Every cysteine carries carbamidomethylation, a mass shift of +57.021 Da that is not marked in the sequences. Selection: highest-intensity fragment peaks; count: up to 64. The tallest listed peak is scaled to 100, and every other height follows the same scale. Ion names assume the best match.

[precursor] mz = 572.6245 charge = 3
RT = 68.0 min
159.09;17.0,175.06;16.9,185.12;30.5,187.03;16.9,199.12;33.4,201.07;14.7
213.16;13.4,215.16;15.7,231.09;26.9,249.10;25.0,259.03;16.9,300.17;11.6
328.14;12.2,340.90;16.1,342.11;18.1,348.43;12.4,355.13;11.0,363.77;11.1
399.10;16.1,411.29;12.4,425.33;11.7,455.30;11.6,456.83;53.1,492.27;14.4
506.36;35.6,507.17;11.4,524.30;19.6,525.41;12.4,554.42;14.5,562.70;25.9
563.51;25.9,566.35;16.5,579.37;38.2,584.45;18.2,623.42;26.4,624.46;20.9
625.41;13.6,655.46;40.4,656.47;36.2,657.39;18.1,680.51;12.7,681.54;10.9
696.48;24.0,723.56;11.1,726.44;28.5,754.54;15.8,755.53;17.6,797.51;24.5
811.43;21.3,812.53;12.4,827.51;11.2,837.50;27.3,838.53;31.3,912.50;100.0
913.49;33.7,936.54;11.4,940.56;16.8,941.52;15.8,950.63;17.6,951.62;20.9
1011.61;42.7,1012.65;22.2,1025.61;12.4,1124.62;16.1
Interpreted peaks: 912.50 (y8), 456.83 (y8^2+), 1011.61 (y9), 579.37 (y5), 506.36 (y9^2+), 913.49 (y8 isotope), 185.12 (y1), 726.44 (y6), 249.10 (a2), 797.51 (y7), 1012.65 (y9 isotope), 1124.62 (y10), 492.27 (y4), 363.77 (y6^2+), 355.13 (y3)
Ranking:
1. EFESVLVDAFSHVAR[Label:13C(6)15N(4)] (firm, 99%)
Calculated monoisotopic mass: 1714.8554 Da
From protein: Regulation of nuclear pre-mRNA domain-containing protein 1B (RPRD1B, Q9NQG5)
Precursor neutral mass: 1714.852 Da
Order not fixed by the main ion series: E1-V5, V13-A14

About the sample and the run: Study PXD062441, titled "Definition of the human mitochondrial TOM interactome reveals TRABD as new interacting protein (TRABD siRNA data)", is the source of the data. Sampled organism(s): Homo sapiens. Experimental condition: strain: HEK293 Flp-In T-REx; material: whole cell lysate; medium: SILAC DMEM high glucose with 10% dialyzed FBS; time: 72 h after siRNA transfection; silac mix: TRABD siRNA versus non-targeting siRNA. The protein sample was treated with trypsin for digestion. Note that the data were acquired on Orbitrap Ascend with HCD fragmentation. Fragment m/z values are accurate only to about 0.5.